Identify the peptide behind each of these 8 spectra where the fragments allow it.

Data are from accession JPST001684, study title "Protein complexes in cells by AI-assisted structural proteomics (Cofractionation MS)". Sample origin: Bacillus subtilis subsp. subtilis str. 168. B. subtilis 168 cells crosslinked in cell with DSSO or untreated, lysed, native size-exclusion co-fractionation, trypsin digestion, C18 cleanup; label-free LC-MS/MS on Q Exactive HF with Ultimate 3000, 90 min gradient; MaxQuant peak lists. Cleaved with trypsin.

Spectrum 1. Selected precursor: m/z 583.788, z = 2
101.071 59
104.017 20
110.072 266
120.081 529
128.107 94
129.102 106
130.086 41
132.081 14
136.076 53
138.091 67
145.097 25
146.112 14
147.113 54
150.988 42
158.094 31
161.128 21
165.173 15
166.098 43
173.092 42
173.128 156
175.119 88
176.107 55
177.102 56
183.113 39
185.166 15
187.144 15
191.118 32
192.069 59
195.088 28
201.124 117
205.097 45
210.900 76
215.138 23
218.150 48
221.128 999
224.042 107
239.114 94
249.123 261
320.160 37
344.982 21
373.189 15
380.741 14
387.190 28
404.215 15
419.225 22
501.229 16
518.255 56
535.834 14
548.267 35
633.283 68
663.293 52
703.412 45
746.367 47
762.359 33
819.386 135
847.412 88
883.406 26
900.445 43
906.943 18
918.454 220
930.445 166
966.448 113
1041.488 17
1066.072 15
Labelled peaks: y1 +K (147.113), y3 +NE[+14.0157] (404.215), y4 +N (518.255), y5 +D (633.283), y6 +L (746.367), y7 +T (847.412), y8 +A (918.454), b2 +TF (249.123), b3 +A (320.160), y1-H2O (129.102), y1-NH3 (130.086), y3-NH3 (387.190), y4-NH3 (501.229), y8-H2O (900.445), a2 (221.128), internal AT-CO (145.097), internal AT (173.092), internal TL-CO (187.144), internal TL (215.138), imm(F) (120.081)
Call: TFATLDNNE[+14.0157]K - 90%
Modifications: methylation on E9; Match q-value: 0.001; Protein: Leucine--tRNA ligase (leuS, P36430)

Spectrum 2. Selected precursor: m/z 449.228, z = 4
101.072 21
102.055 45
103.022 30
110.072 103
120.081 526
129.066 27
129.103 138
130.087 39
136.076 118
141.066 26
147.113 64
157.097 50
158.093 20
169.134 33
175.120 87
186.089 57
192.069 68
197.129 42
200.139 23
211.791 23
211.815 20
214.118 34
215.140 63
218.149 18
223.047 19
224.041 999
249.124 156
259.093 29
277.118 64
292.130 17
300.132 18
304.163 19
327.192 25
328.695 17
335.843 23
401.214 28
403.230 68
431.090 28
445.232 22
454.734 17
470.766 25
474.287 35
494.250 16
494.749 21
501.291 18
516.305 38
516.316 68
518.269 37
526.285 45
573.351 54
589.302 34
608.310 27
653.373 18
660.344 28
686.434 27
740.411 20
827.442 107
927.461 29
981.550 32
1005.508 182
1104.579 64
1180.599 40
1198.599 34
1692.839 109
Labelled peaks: y1 +R (175.120), y2 +E (304.163), y3 +P (401.214), y5 2+ +VR (328.695), y7 2+ +VE[+23.9581] (454.734), y8 +P (1005.508), y8 3+ (335.843), y9 +V (1104.579), b2 +VG (157.097), b3 +G (214.118), y1-NH3 (158.093), y8-H2O 2+ (494.250), y8-NH3 2+ (494.749), y10-NH3 2+ (608.310), a2 (129.103), imm(Q) (101.072), imm(E) (102.055), imm(Y) (136.076)
Call: VGGANYQVPVEVRPER plus an aluminium ion in place of three protons (+23.958 Da), site not determined - 90%
Protein: Small ribosomal subunit protein uS7 (rpsG, P21469)

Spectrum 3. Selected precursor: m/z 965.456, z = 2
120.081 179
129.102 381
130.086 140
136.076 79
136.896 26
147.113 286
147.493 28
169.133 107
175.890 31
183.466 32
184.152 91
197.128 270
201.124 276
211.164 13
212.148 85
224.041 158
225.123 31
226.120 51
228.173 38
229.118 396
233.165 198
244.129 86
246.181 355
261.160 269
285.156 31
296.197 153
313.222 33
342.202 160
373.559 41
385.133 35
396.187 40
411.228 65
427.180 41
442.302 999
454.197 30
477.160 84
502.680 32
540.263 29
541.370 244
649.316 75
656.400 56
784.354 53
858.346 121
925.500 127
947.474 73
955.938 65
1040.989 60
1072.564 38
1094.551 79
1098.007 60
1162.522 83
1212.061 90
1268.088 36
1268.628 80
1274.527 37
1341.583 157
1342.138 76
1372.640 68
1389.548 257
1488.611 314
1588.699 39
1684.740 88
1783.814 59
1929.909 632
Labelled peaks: y1 +K (147.113), y2 +V (246.181), y4 +PV (442.302), y5 +V (541.370), y6 +D (656.400), y9 +PGD (925.500), y10 +F (1072.564), y12 +YD[+21.9819] (1372.640), y14 +SE (1588.699), b2 +DL (229.118), b3 +L (342.202), b7 (858.346), b11 (1274.527), b12 +D (1389.548), b13 +V (1488.611), b15 +PV (1684.740), b16 +V (1783.814), y1-H2O (129.102), y1-NH3 (130.086), y2-H2O (228.173), b4-H2O (411.228), b5-H2O (540.263), a2 (201.124), prec (1929.909), internal VP-CO (169.133), internal VP (197.128), internal VPV (296.197), internal PGDD (385.133), internal DDVP (427.180), imm(F) (120.081), imm(Y) (136.076)
Call: DLLSEYDFPGDDVPVVK with a sodium ion in place of a proton (+21.982 Da) (unlocalised) - 90%
Protein: Elongation factor Tu (tuf, P33166)

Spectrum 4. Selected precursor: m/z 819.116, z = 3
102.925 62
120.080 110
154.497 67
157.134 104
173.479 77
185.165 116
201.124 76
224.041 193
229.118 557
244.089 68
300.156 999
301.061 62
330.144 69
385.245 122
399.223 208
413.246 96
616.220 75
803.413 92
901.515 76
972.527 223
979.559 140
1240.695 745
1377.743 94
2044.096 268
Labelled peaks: y7 (901.515), y10 +PEI (1240.695), y11 +H (1377.743), y16 2+ (972.527), b2 +ID (229.118), b3 +A (300.156), b4 +I (413.246), a2 (201.124), a4 (385.245), internal DAIV (399.223)
Call: IDAIVISTQHHPEITLE[+14.0157]QIQR - 30%

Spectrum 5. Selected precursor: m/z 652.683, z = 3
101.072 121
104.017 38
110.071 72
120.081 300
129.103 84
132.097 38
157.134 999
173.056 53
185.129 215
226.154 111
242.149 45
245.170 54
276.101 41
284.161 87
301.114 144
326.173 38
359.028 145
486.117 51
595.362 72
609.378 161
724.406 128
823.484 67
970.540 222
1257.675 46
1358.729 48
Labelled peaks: y5 (595.362), y6 +D[+14.0157] (724.406), y7 +V (823.484), y8 +F (970.540), y10 +C[+71.0371]I (1257.675), y11 +T (1358.729), b2 +AI (185.129), b3 +G (242.149), a2 (157.134), internal GD (173.056), internal TC[+71.0371] (276.101), internal GDQ (301.114), imm(Q) (101.072), imm(H) (110.071), imm(F) (120.081)
Call: AIGDQLTC[+71.0371]IFVD[+14.0157]HGLLR - 30%; alternatively AIGDQLTC[+71.0371]IFVDHGLLR[+14.0157] - 10%
Same sequence; the site is what is uncertain.

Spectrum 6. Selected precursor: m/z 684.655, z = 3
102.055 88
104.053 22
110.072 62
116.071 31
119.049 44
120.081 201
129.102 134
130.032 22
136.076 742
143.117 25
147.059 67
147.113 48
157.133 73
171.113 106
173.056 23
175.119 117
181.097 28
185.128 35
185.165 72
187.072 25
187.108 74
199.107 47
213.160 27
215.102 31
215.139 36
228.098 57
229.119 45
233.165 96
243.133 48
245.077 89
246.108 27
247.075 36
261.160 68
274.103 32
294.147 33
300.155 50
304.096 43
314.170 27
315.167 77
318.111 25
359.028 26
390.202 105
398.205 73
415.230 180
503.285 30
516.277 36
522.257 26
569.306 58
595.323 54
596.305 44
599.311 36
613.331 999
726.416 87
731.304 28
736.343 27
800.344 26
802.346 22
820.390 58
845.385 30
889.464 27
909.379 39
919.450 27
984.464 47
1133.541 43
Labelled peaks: y1 +K (147.113), y2 +M[+15.9949] (294.147), y6 (800.344), y8 +AI (984.464), b2 +DG (173.056), b3 +T (274.103), y1-H2O (129.102), y3-NH3 (390.202), b7-H2O (731.304), a3 (246.108), internal TPT (300.155), imm(M) (104.053), imm(F) (120.081), imm(Y) (136.076)
Call: DGTPTYNFAVAIDDYLM[+15.9949]K via the M+2 peak - 60%

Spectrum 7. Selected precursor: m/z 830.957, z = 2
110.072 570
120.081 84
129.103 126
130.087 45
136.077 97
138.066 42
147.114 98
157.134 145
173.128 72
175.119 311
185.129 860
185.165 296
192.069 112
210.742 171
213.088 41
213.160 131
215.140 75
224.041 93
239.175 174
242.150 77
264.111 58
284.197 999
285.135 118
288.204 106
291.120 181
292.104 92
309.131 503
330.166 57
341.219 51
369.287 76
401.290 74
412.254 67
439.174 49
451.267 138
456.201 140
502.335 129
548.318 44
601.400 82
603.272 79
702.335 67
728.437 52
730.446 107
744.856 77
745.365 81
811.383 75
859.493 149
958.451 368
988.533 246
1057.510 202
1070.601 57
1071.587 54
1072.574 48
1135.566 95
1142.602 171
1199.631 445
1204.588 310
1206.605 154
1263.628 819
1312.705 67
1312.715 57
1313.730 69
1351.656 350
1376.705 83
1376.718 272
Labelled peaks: y1 +R (175.119), y2 +L (288.204), y3 +I (401.290), y4 +T (502.335), y5 +V (601.400), y6 +E (730.446), y7 +E (859.493), y8 +E (988.533), y9 +M[+15.9949] (1135.566), y10 +A (1206.605), y11 +G (1263.628), y12 +I (1376.705), b2 +LA (185.129), b3 +V (284.197), y10-CH4SO (1142.602), y11-CH4SO (1199.631), y12-CH4SO (1312.715), a2 (157.134), internal IGA (242.150), internal EVT (330.166), internal AVIG (341.219), y12-CH4SO iso1 (1313.730)
Call: LAVIGAM[+15.9949]EEEVTILR via the M+1 peak - 99%
Modifications: oxidation on M7; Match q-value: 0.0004; Protein: 5'-methylthioadenosine/S-adenosylhomocysteine nucleosidase (mtnN, O32028)

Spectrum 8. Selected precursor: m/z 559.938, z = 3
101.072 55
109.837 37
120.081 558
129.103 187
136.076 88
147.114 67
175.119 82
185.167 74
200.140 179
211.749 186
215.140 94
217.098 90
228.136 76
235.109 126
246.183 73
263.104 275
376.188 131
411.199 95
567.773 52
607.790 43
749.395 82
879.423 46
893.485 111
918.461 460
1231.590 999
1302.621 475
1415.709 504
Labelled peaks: y1 +R (175.119), y7 (918.461), y9 2+ +TD (567.773), y10 +P (1231.590), y11 +A (1302.621), y12 +L (1415.709), b2 +FD (263.104), b3 +L (376.188), y10-NH3 2+ (607.790), a2 (235.109), imm(F) (120.081)
Call: FDLAPTDLGENC[+71.0371]RR - 90%
Protein: Glutamine synthetase (glnA, P12425)